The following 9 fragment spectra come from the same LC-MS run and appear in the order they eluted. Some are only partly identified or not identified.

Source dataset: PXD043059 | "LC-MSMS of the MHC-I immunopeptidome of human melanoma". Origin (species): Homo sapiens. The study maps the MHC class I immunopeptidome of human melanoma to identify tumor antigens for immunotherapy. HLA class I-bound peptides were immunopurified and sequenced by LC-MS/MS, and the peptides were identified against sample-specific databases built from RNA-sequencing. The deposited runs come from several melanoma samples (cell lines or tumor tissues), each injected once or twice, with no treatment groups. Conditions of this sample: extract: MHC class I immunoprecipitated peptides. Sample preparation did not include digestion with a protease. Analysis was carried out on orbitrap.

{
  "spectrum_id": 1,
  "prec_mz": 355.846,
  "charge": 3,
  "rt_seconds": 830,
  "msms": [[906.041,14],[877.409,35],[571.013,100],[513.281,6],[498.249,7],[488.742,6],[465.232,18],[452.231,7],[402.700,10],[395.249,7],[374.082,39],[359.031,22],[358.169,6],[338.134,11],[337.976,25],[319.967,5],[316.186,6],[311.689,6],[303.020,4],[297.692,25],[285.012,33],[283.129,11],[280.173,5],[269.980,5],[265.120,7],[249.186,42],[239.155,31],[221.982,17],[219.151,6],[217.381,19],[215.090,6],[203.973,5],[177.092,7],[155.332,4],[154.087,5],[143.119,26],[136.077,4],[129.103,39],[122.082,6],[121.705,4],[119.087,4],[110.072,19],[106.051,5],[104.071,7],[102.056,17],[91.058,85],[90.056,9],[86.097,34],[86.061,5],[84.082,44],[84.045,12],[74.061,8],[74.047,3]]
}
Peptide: no confident match
Precursor neutral mass: 1064.516 Da

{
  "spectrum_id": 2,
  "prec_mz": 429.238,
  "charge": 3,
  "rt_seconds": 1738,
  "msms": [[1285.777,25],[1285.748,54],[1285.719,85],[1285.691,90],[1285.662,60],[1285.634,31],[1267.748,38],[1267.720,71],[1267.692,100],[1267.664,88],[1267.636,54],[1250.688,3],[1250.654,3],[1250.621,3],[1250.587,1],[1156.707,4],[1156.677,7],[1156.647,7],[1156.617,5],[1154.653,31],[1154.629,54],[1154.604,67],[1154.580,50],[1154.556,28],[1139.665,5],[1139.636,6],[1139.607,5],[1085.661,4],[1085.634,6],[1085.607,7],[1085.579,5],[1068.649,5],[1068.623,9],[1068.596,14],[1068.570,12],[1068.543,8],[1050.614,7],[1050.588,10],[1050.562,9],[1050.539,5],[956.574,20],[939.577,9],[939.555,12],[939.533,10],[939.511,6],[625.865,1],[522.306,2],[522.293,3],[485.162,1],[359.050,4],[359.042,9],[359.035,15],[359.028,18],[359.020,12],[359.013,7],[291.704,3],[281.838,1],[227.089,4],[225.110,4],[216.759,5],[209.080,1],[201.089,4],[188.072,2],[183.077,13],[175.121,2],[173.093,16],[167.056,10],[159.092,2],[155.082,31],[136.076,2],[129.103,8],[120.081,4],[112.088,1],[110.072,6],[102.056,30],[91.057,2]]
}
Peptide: EAENERLRRL [toss-up]
Precursor neutral mass: 1284.692 Da
Ion assignments:
m/z 956.574: y7
m/z 1085.607: y8
m/z 1156.647: y9
m/z 201.089: b2
m/z 1154.604: b9
m/z 939.555: y7-NH3
m/z 1068.596: y8-NH3
m/z 1139.636: y9-NH3
m/z 183.077: b2-H2O
m/z 102.056: a1
m/z 173.093: a2
m/z 1285.691: prec
m/z 112.088: imm R-NH3

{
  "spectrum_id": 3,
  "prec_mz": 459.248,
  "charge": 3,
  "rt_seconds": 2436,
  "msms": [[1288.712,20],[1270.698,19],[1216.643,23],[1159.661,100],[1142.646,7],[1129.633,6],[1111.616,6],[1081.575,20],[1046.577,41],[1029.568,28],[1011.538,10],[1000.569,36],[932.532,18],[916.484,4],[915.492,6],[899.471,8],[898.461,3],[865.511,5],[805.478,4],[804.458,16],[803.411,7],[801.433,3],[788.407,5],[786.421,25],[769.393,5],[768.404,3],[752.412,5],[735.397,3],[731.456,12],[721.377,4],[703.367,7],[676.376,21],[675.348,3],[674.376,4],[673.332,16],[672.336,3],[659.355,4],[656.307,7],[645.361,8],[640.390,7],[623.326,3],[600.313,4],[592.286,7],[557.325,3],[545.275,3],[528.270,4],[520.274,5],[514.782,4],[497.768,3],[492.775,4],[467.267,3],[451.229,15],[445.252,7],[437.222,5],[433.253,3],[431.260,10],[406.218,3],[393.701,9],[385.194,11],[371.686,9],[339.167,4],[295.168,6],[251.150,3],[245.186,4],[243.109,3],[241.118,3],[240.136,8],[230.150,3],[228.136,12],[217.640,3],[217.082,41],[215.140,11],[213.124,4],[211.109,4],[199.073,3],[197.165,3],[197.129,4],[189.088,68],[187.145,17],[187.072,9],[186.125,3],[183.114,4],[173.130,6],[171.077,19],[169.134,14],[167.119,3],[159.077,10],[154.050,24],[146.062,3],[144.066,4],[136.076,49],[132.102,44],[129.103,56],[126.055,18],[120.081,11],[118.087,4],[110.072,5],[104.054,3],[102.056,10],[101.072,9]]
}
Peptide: SELNQKRPQYI [near certain]
PTMs: none
Formula: C60H98N18O19
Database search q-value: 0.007
Source protein: Structural maintenance of chromosomes protein 1A (SMC1A, Q14683)
Precursor neutral mass: 1374.722 Da
Order not fixed by the main ion series: Q5-K6, P8-Q9
Ion assignments:
m/z 132.102: y1
m/z 295.168: y2
m/z 520.274: y4
m/z 676.376: y5
m/z 932.532: y7
m/z 1046.577: y8
m/z 1159.661: y9
m/z 1288.712: y10
m/z 217.082: b2
m/z 1081.575: b9
m/z 659.355: y5-NH3
m/z 1142.646: y9-NH3
m/z 1270.698: y10-H2O
m/z 199.073: b2-H2O
m/z 189.088: a2
m/z 228.136: LN internal
m/z 243.109: NQ internal
m/z 101.072: imm Q
m/z 102.056: imm E
m/z 136.076: imm Y

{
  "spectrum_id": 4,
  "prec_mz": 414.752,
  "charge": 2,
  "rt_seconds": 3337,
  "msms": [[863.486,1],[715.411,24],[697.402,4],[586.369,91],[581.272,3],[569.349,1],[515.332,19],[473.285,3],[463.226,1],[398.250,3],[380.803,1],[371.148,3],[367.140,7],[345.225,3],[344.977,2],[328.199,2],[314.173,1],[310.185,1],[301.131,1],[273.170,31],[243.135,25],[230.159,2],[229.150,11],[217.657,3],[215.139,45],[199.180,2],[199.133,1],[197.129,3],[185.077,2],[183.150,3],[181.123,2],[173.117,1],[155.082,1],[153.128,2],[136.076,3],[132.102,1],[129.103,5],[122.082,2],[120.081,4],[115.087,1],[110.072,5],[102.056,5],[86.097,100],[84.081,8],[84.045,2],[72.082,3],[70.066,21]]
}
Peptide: LEAGIRGI [very likely]
PTMs: none
Formula: C36H65N11O11
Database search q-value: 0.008
Source protein: ATP-dependent RNA helicase A (DHX9, Q08211)
Precursor neutral mass: 827.489 Da
Order not fixed by the main ion series: G4-I5, R6-G7
Ion assignments:
m/z 132.102: y1
m/z 345.225: y3
m/z 515.332: y5
m/z 586.369: y6
m/z 715.411: y7
m/z 243.135: b2
m/z 314.173: b3
m/z 697.402: b7
m/z 328.199: y3-NH3
m/z 215.139: a2
m/z 398.250: AGIR internal
m/z 84.045: imm E-H2O
m/z 86.097: imm L/I
m/z 102.056: imm E

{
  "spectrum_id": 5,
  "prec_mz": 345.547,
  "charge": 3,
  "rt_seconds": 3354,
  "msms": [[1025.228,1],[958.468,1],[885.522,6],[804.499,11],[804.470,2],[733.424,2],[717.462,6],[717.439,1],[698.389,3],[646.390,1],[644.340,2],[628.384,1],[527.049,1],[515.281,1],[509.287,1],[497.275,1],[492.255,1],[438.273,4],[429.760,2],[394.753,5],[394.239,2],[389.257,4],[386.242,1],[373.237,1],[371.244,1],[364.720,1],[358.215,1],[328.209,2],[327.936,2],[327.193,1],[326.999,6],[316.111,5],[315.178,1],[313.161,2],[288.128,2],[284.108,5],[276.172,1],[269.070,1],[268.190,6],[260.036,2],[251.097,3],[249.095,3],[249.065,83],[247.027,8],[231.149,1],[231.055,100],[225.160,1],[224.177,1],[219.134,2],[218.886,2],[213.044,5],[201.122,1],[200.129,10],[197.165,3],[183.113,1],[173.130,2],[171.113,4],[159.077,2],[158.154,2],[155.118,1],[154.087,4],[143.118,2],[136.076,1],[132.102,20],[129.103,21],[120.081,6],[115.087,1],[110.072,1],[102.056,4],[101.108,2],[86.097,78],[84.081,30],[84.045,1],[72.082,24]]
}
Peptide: KLFKEVASL [very likely]
PTMs: none
Formula: C49H83N11O13
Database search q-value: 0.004
Source protein: Kinetochore-associated protein 1 (KNTC1, P50748)
Precursor neutral mass: 1033.619 Da
Order not fixed by the main ion series: K1-F3, K4-E5
Ion assignments:
m/z 132.102: y1
m/z 219.134: y2
m/z 389.257: b3
m/z 646.390: b5
m/z 373.237: b6++
m/z 201.122: y2-H2O
m/z 315.178: y6-NH3++
m/z 224.177: b2-H2O
m/z 225.160: b2-NH3
m/z 371.244: b3-H2O
m/z 628.384: b5-H2O
m/z 364.720: b6-NH3++
m/z 885.522: b8-H2O
m/z 101.108: a1
m/z 72.082: imm V
m/z 84.045: imm E-H2O
m/z 84.081: imm K-NH3
m/z 86.097: imm L/I
m/z 102.056: imm E
m/z 120.081: imm F

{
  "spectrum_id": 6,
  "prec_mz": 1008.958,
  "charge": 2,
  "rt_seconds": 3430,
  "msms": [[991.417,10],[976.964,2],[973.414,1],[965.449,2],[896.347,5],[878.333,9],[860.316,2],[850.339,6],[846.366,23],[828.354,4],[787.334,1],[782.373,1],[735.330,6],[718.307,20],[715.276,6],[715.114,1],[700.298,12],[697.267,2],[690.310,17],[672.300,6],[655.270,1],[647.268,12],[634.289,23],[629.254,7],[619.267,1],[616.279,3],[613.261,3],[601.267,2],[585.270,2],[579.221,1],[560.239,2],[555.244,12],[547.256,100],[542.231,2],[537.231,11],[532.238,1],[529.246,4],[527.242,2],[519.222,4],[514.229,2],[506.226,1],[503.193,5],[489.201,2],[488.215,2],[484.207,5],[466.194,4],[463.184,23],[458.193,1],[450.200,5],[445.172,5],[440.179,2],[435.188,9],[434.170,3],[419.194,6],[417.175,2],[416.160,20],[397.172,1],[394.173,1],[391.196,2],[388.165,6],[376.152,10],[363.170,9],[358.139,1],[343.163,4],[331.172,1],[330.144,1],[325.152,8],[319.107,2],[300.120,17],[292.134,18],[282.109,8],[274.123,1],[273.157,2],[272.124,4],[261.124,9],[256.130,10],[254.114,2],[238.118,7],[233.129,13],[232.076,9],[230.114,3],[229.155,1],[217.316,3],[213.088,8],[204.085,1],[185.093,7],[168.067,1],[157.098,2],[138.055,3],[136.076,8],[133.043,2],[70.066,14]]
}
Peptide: not identified
Precursor neutral mass: 2015.901 Da

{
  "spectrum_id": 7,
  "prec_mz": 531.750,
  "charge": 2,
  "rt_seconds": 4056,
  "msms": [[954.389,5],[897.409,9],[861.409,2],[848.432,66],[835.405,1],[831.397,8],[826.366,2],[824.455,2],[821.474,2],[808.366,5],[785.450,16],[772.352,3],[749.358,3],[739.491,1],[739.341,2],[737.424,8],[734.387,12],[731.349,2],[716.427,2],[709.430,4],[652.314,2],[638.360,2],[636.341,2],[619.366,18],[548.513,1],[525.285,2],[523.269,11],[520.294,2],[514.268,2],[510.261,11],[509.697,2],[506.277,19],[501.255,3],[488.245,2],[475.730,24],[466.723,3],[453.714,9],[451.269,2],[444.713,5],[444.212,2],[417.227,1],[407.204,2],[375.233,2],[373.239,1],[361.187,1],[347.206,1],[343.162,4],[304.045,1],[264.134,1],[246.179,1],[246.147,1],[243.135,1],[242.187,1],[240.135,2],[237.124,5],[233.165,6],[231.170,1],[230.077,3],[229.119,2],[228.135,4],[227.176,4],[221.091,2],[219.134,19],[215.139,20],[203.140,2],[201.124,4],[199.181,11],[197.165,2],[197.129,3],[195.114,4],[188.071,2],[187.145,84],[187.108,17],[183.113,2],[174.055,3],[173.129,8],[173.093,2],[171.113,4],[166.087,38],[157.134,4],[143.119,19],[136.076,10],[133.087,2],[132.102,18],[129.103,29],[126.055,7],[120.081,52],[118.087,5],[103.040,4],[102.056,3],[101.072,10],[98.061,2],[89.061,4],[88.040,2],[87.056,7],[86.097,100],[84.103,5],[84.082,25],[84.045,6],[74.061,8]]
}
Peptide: no reliable match
Precursor neutral mass: 1061.485 Da

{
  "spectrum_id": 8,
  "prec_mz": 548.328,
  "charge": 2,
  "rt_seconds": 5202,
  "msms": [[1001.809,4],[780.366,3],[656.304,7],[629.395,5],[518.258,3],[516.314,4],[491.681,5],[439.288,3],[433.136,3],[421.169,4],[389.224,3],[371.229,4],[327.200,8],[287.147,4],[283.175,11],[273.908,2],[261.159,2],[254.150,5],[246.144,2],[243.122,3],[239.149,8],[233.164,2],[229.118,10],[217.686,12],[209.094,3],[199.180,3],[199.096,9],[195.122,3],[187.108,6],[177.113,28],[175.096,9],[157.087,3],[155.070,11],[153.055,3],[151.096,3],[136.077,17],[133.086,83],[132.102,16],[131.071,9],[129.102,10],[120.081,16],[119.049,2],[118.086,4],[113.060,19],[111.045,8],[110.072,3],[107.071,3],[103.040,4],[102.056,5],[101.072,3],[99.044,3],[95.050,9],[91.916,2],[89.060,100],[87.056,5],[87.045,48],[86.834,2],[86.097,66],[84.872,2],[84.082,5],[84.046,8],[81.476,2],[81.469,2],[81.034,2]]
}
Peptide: unidentified
Precursor neutral mass: 1094.641 Da

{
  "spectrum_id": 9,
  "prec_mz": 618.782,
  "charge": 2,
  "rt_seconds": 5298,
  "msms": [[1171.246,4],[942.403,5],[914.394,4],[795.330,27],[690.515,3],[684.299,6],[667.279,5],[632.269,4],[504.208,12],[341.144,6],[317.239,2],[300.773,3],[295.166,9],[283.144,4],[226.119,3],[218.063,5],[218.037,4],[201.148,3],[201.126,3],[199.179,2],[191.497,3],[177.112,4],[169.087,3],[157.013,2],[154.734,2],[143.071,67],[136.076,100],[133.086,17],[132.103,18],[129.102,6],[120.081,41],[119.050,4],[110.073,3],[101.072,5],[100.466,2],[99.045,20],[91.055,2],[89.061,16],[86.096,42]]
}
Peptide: YPQDYQFYI [very likely]
PTMs: none
Formula: C61H77N11O17
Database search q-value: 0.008
Source protein: Translocon-associated protein subunit alpha (SSR1, P43307)
Precursor neutral mass: 1235.549 Da
Order not fixed by the main ion series: Y1-D4
Ion assignments:
m/z 132.103: y1
m/z 295.166: y2
m/z 504.208: b4
m/z 667.279: b5
m/z 795.330: b6
m/z 942.403: b7
m/z 226.119: PQ internal
m/z 341.144: PQD internal
m/z 632.269: PQDYQ internal
m/z 86.096: imm L/I
m/z 101.072: imm Q
m/z 120.081: imm F
m/z 136.076: imm Y